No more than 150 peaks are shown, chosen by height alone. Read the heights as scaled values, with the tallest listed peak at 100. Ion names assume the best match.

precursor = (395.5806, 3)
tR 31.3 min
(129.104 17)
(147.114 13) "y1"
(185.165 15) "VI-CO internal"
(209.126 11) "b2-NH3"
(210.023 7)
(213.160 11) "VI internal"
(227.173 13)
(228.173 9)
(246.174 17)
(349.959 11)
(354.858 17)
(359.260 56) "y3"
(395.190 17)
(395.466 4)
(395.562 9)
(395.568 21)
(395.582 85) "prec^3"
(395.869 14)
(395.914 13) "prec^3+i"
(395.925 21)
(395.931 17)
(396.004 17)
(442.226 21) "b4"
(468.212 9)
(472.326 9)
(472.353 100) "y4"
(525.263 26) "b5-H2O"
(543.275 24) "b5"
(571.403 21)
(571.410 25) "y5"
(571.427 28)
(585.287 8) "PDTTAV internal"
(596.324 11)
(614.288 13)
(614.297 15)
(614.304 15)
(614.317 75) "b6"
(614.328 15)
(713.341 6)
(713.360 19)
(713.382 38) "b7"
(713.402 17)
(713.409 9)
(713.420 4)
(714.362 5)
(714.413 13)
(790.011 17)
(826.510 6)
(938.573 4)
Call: KPDTTAVIIVK - 99%
Calculated monoisotopic mass: 1183.7176 Da
Mass error: +2.0 ppm
Intensity explained: 54%
Bond coverage: 6 of 10
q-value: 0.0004
Residues whose order the peaks leave open: K1-T4, I9-V10

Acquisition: The enzyme used for digestion was trypsin.